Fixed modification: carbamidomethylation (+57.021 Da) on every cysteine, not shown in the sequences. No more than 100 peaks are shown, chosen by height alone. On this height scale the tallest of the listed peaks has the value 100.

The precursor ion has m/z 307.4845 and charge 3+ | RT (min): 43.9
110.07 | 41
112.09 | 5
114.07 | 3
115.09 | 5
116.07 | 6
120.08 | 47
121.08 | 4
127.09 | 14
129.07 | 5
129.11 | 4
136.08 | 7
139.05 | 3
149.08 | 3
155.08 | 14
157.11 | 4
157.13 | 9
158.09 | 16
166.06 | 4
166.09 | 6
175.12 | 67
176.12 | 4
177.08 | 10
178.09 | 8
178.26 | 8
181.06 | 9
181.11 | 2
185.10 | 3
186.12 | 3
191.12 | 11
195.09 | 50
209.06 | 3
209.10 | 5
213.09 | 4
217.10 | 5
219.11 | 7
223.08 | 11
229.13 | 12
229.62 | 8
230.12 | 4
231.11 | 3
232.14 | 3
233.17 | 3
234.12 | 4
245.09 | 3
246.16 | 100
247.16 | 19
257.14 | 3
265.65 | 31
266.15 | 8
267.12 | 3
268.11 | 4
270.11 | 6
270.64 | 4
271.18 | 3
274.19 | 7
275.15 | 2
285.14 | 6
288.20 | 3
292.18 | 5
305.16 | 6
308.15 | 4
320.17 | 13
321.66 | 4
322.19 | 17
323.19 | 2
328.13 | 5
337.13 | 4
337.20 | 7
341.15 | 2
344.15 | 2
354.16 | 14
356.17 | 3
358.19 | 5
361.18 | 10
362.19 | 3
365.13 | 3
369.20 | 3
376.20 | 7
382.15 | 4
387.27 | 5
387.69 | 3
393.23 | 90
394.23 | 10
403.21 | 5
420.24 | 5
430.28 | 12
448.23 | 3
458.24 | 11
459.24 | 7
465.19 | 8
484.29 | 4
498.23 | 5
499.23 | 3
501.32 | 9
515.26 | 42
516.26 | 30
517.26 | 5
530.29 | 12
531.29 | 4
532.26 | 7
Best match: ENFHAFR, 90%
Elemental formula: C42H57N13O11
Bonds covered: 4 of 6
Protein's organism: Rhizobium etli
Peaks accounted for:
| m/z | ion |
|---|---|
| 110.07 | imm(H) |
| 112.09 | imm(R-NH3) |
| 120.08 | imm(F) |
| 121.08 | imm(F) isotope |
| 157.11 | y1-H2O |
| 158.09 | y1-NH3 |
| 175.12 | y1 |
| 176.12 | y1 isotope |
| 265.65 | y4(2+) |
| 266.15 | y4(2+) isotope |
| 305.16 | y2-NH3 |
| 322.19 | y2 |
| 323.19 | y2 isotope |
| 356.17 | internal FHA |
| 376.20 | y3-NH3 |
| 387.69 | y6-NH3(2+) |
| 393.23 | y3 |
| 394.23 | y3 isotope |
| 530.29 | y4 |
| 531.29 | y4 isotope |

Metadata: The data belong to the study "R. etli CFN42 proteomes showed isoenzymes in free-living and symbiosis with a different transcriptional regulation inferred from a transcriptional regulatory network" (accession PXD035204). Sample from Rhizobium etli CFN 42. Sample conditions: strain: CFN42; material: free-living cells; setting: free-living culture; time: 6 h growth; medium: minimal medium with ammonium chloride and succinate. The protease here was trypsin. The instrument in this experiment was LTQ; ions were fragmented by HCD.